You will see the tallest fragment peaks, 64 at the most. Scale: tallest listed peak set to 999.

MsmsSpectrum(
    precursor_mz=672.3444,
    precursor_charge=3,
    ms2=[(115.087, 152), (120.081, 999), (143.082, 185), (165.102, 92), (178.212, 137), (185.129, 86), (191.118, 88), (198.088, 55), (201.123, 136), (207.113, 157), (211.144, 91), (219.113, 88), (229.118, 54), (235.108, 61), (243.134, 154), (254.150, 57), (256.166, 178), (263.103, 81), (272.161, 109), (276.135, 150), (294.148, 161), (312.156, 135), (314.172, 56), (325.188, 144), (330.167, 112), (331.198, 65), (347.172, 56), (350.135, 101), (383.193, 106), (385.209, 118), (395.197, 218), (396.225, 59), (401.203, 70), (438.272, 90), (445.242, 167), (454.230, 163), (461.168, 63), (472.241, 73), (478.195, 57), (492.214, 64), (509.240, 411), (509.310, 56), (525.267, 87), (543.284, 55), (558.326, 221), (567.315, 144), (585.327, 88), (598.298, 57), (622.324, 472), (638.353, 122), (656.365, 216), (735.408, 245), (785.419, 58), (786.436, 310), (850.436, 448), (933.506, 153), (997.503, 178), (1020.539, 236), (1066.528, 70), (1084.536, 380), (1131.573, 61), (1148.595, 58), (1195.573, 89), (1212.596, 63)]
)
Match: AALESIAFQSFDILNTM[Oxidation]K 99%
PTMs: oxidation on M17
Molecular formula: C90H143N21O29S
Precursor mass error: +1.6 ppm
Matched intensity: 88%
Bonds covered: 15 of 17
Fragment assignments:
294.148 → y2
395.197 → y3
509.240 → y4
622.324 → y5
735.408 → y6
850.436 → y7
997.503 → y8
1084.536 → y9
1212.596 → y10
143.082 → b2
256.166 → b3
385.209 → b4
472.241 → b5
585.327 → b6
656.365 → b7
276.135 → y2-H2O
331.198 → y3-CH4SO
445.242 → y4-CH4SO
492.214 → y4-NH3
558.326 → y5-CH4SO
786.436 → y7-CH4SO
933.506 → y8-CH4SO
1020.539 → y9-CH4SO
1066.528 → y9-H2O
1148.595 → y10-CH4SO
1195.573 → y10-NH3
454.230 → b5-H2O
567.315 → b6-H2O
638.353 → b7-H2O
785.419 → b8-H2O
115.087 → a2
185.129 → AL internal
191.118 → AF-CO internal
201.123 → SI internal
207.113 → SF-CO internal
219.113 → AF internal
229.118 → DI internal
235.108 → SF internal
243.134 → LE internal
254.150 → SIA-H2O internal
263.103 → FD internal
272.161 → SIA internal
312.156 → LES-H2O internal
314.172 → ALE internal
330.167 → LES internal
347.172 → AFQ internal
350.135 → SFD internal
401.203 → ALES internal
478.195 → QSFD internal
120.081 → immonium F

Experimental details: The sample derives from Borreliella burgdorferi. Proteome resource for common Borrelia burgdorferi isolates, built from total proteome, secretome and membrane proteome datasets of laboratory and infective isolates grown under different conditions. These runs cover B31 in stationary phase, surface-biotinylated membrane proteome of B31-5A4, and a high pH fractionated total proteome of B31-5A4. Sample conditions: run type: fraction series; strain: B31-5A4; extract: total proteome, high pH reversed-phase fractionation; fraction: fraction 12.